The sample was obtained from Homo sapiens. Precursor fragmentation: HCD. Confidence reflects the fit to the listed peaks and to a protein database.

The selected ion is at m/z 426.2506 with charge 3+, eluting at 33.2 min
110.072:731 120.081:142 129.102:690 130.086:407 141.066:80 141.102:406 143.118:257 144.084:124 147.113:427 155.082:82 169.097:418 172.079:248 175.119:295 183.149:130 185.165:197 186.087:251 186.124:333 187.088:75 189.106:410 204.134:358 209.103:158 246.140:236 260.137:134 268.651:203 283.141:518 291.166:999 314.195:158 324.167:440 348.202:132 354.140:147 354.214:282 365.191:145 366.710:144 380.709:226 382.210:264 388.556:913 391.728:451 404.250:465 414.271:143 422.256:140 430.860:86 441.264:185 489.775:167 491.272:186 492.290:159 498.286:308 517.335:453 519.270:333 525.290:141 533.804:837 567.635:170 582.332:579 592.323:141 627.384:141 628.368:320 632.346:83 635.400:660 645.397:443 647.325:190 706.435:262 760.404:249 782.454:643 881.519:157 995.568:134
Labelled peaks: 147.113 -> y1 +K, 204.134 -> y2 +G, 291.166 -> y3 +S, 404.250 -> y4 +I, 517.335 -> y5 +L, 645.397 -> y6 +Q, 782.454 -> y7 +H, 391.728 -> y7^2, 881.519 -> y8 +V, 441.264 -> y8^2, 995.568 -> y9 +N, 498.286 -> y9^2, 533.804 -> y10^2 +A, 582.332 -> y11^2 +P, 388.556 -> y11^3, 632.346 -> b6, 760.404 -> b7 +Q, 380.709 -> b7^2, 129.102 -> y1-18, 130.086 -> y1-17, 186.124 -> y2-18, 627.384 -> y6-18, 628.368 -> y6-17, 314.195 -> y6-18^2, 489.775 -> y9-17^2, 525.290 -> y10-17^2, 183.149 -> a2, 141.102 -> internal-PA-28, 169.097 -> internal-PA, 186.087 -> internal-AN, 283.141 -> internal-PAN, 365.191 -> internal-VHQ, 382.210 -> internal-PANV, 492.290 -> internal-HQLI, 519.270 -> internal-PANVH, 647.325 -> internal-PANVHQ, 110.072 -> Imm-H
First choice: LPANVHQLISGK
Certainty: 0.99
Modified residues: none
Calculated monoisotopic mass: 1275.7299 Da
Precursor error: +0.0 ppm
Explained intensity: 71%
Backbone bonds with an ion: 11 of 11
Source protein: 1-acylglycerol-3-phosphate O-acyltransferase PNPLA3 (PNPLA3, Q9NST1)
Organism: Homo sapiens
Observed mass: 1275.730 Da